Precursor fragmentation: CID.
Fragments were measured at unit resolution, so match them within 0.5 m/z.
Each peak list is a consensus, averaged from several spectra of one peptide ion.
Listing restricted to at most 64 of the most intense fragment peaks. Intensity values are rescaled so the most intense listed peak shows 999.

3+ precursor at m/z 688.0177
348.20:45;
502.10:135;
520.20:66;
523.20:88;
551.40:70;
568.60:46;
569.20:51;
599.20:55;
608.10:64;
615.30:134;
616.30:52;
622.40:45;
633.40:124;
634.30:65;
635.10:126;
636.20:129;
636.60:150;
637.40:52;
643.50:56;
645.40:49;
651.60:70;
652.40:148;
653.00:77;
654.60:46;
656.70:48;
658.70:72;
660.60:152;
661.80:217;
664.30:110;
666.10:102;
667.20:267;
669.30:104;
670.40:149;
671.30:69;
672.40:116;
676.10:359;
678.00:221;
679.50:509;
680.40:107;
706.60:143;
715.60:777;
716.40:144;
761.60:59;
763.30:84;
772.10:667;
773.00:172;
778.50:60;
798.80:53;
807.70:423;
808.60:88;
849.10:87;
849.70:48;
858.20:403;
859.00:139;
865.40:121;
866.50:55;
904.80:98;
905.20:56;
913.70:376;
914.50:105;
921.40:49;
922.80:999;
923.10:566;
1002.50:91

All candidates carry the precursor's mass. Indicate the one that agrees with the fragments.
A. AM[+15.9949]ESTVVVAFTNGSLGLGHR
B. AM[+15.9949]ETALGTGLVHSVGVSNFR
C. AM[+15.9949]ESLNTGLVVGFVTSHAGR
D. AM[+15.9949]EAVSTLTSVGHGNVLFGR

B, that is, AM[+15.9949]ETALGTGLVHSVGVSNFR. A count of matched b and y ions gives 7 for A, 19 for B, 5 for C and 7 for D.

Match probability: 99%
Fragment annotation: b3 (348.20) | b5-18 or y9^2 (502.10) | b5 (520.20) | y4 (523.20) | y10^2 (551.40) | y11^2 (608.10) | b6-18 or y18^3 (615.30) | y5 (622.40) | b6 (633.40) | b6 M+1 (634.30) | y12^2 (636.60) | b7-18 (672.40) | y6 (679.50) | y6 M+1 (680.40) | y14^2 (715.60) | y15^2 (772.10) | y7 (778.50) | y16^2 (807.70) | y17^2 (858.20) | y8 (865.40) | y8 M+1 (866.50) | y18^2 (922.80) | y9 (1002.50)